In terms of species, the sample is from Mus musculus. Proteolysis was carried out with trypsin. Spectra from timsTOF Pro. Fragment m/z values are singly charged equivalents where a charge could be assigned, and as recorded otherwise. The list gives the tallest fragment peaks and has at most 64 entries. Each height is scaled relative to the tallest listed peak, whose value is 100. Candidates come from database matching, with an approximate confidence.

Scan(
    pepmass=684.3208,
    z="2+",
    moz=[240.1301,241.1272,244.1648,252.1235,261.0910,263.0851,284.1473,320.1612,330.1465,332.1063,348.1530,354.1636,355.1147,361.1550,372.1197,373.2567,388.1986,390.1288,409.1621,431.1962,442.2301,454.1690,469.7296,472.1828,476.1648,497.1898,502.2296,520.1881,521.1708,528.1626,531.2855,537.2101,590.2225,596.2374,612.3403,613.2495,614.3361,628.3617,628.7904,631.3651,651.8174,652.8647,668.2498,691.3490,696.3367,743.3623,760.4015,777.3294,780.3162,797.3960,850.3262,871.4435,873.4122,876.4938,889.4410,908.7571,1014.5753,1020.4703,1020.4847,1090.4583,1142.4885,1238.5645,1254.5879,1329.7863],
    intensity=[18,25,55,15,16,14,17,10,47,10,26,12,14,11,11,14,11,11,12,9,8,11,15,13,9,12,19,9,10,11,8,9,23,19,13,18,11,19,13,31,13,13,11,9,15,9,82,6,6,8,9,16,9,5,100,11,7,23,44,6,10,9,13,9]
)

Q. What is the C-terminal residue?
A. K = lysine.

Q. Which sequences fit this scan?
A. [Acetyl]-ASFMEEMQKPK
Probability correct: 0.99

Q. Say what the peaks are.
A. y2 244.16, y5 631.37, y6 760.40, y7 889.44, y8 1020.48, y10 1254.59, b3 348.15, y5-NH3 614.34, y6-NH3 743.36, y7-H2O 871.44, y8-NH3++ 502.23, b3-H2O 330.15, b5-H2O 590.22, a3 320.16, int(ME) 261.09, int(MQK) 388.20, int(MEEM) 521.17

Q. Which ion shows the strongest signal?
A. For m/z 889.4410, the assignment is y7: the last 7 residues (EEMQKPK), charge 1+.